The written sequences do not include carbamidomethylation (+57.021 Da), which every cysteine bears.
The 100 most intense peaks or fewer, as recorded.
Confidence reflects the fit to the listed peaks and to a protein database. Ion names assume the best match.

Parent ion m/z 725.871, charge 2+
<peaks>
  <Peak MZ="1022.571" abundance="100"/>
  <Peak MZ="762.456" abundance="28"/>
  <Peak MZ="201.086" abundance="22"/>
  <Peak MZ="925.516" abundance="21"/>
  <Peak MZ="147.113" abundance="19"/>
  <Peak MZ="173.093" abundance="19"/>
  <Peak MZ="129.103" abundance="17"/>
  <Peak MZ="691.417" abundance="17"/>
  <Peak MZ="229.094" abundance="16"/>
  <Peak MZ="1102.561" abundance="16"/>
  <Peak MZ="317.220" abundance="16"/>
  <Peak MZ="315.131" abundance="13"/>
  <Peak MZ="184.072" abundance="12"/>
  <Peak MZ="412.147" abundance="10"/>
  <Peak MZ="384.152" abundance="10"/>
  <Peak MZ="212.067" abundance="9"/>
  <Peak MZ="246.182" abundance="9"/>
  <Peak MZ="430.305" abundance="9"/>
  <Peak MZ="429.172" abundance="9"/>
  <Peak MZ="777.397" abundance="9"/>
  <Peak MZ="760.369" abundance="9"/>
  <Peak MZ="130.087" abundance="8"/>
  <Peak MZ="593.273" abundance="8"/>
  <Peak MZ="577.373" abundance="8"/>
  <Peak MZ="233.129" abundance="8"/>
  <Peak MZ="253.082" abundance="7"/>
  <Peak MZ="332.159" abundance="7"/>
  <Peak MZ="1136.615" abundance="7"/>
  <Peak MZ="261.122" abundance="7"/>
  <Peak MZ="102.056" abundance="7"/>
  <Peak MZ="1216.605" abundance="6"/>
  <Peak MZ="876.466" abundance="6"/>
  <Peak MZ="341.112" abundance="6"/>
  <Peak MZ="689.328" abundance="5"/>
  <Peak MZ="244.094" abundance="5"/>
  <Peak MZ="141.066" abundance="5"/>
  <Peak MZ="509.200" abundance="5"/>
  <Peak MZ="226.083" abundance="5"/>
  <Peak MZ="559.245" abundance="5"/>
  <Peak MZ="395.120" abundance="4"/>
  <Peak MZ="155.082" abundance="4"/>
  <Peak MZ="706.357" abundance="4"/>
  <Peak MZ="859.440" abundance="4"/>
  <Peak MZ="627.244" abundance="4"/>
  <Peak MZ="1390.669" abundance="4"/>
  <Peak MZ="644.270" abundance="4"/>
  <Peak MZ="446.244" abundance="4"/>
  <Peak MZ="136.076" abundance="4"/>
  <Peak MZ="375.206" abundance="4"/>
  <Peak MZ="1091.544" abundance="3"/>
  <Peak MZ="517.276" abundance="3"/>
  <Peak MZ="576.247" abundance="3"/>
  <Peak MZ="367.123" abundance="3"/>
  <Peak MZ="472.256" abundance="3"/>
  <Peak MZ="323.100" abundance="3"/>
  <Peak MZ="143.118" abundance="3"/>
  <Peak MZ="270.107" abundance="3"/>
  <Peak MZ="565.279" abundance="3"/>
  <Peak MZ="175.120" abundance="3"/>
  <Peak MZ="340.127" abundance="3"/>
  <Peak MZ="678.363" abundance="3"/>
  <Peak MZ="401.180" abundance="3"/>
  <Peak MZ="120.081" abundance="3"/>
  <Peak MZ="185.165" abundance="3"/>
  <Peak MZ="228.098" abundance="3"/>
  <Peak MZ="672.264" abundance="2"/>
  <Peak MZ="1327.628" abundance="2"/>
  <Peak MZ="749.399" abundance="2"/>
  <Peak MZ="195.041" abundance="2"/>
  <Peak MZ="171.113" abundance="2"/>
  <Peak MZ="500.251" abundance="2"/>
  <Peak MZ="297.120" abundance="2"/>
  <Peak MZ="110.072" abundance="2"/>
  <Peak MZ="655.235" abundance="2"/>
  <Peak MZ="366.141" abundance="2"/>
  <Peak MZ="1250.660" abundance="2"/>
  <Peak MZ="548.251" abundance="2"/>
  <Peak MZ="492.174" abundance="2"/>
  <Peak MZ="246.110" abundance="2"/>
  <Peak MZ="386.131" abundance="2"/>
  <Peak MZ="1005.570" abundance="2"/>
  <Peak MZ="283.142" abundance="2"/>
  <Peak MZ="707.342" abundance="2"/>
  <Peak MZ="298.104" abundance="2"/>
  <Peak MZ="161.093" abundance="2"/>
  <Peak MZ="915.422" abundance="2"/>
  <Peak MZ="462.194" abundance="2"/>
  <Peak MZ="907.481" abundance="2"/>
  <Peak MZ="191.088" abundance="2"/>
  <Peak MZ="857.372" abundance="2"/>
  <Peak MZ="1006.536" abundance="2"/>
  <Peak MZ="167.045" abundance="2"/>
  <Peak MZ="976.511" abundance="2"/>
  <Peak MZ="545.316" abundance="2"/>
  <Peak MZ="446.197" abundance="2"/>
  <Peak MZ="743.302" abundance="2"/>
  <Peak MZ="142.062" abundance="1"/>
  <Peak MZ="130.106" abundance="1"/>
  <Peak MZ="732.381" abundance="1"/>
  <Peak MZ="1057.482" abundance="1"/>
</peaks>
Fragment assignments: 147.113 y1 +K | 246.182 y2 +V | 317.220 y3 +A | 430.305 y4 +L | 577.373 y5 +F | 691.417 y6 +N | 762.456 y7 +A | 925.516 y8 +Y | 1022.571 y9 +P | 1136.615 y10 +N | 1250.660 y11 +N | 201.086 b2 +AE | 315.131 b3 +N | 429.172 b4 +N | 129.103 y1-H2O | 130.087 y1-NH3 | 297.120 b3-H2O | 298.104 b3-NH3 | 412.147 b4-NH3 | 509.200 b5-NH3 | 672.264 b6-NH3 | 743.302 b7-NH3 | 173.093 a2 | 401.180 a4 | 143.118 internal AV-CO | 171.113 internal AV | 226.083 internal EN-H2O | 229.094 internal NN | 233.129 internal PY-CO | 244.094 internal EN | 261.122 internal PY | 332.159 internal PYA | 375.206 internal NFL | 446.244 internal ANFL | 593.273 internal PYANF | 706.357 internal PYANFL | 102.056 immonium E | 120.081 immonium F | 136.076 immonium Y | 130.106 y1-H2O+i
Assignment: AENNPYANFLAVK 0.99
Monoisotopic mass: 1449.7252 Da
Intensity explained: 67%
Bond coverage: 11 of 12
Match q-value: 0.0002
Protein's organism: Streptomyces rimosus
Precursor neutral mass: 1449.727 Da

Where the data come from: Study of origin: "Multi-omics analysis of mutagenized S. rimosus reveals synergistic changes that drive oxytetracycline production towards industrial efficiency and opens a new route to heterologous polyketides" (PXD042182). This one is from Streptomyces rimosus subsp. rimosus. The sample: material: cells. The digest was prepared with trypsin. MS/MS acquired on Q Exactive HF. Charge deconvolution was applied to those fragments whose charge was readable.